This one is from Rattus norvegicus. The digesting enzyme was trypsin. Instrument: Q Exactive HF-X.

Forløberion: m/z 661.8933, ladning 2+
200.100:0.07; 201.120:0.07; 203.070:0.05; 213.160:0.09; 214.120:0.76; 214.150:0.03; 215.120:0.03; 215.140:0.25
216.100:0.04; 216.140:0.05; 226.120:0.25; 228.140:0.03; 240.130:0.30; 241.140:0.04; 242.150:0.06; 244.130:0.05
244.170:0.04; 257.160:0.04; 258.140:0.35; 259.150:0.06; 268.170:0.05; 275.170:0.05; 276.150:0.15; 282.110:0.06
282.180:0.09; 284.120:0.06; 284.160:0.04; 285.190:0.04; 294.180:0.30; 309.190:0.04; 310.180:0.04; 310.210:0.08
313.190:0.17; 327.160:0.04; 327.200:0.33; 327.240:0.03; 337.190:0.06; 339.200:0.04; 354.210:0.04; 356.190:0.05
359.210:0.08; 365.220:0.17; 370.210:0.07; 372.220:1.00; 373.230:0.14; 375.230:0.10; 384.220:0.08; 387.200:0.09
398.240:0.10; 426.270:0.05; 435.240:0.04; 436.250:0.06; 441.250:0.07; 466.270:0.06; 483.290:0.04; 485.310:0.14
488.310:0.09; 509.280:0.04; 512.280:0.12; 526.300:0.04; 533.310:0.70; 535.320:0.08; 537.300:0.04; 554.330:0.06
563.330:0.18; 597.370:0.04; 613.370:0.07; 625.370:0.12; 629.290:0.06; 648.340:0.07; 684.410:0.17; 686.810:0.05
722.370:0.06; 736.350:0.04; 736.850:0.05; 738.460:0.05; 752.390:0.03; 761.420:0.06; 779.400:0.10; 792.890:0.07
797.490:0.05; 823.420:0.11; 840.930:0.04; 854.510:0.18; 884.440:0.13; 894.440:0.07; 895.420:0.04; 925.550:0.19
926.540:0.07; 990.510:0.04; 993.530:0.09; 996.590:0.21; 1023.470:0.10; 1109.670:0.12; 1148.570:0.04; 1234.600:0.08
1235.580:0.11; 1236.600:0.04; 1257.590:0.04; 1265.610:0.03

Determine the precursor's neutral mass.
By the relation M = (m/z − 1.00728) × 2, M is 1321.772 Da.

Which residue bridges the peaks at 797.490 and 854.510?
The match is glycine (G): gap 57.020, residue mass 57.021.

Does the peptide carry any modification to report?
No, nothing to report.

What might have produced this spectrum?
- NVIAAGLAQIPQK (0.99)

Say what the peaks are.
275.170 (y2) | 372.220 (y3) | 485.310 (y4) | 613.370 (y5) | 684.410 (y6) | 797.490 (y7) | 854.510 (y8) | 925.550 (y9) | 996.590 (y10) | 1109.670 (y11) | 214.120 (b2) | 327.200 (b3) | 398.240 (b4) | 526.300 (b6) | 257.160 (y2-H2O) | 309.190 (b3-H2O) | 310.180 (b3-NH3) | 509.280 (b6-NH3) | 242.150 (internal AGL) | 313.190 (internal LAQ) | 370.210 (internal GLAQ) | 426.270 (internal LAQI)

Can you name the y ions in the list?
y2, y3, y4, y5, y6, y7, y8, y9, y10 and y11.

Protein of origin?
UDP-glucuronosyltransferase (Ugt2b34, D4A132), residues 325 to 337 (not unique: other genes encoding it, 2).